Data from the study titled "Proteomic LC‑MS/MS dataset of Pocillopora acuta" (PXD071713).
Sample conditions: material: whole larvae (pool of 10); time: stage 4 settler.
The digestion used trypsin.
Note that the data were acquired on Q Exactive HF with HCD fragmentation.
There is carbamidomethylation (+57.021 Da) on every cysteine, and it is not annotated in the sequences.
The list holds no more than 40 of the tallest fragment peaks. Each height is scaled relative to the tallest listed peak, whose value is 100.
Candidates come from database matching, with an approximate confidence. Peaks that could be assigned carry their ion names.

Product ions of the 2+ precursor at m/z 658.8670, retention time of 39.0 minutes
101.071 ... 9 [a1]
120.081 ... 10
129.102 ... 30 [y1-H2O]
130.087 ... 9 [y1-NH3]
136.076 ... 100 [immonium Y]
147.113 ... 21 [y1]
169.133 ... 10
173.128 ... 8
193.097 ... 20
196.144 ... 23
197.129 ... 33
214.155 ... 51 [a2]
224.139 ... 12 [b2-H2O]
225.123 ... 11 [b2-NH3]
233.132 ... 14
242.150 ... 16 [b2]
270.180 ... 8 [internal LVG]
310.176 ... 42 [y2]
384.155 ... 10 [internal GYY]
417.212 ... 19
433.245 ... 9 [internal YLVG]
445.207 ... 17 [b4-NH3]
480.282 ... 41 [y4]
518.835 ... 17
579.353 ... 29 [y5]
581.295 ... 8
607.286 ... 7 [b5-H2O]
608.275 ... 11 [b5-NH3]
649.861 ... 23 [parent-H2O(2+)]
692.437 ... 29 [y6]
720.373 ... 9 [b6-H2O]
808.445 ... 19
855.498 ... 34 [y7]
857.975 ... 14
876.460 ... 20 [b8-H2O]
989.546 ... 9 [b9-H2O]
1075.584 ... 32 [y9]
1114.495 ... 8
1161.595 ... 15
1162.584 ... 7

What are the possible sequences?
#1 QLGYYLVGIYK (0.99)

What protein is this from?
Uncharacterized protein (pdam_00025269, A0A3M6UFQ8, Pocillopora damicornis), residues 190 to 200; it is shared, with other genes numbering 1.

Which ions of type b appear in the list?
b2.

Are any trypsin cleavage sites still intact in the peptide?
No site was missed.

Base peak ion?
The annotation at m/z 136.076 is immonium Y, which stands for the immonium ion of tyrosine.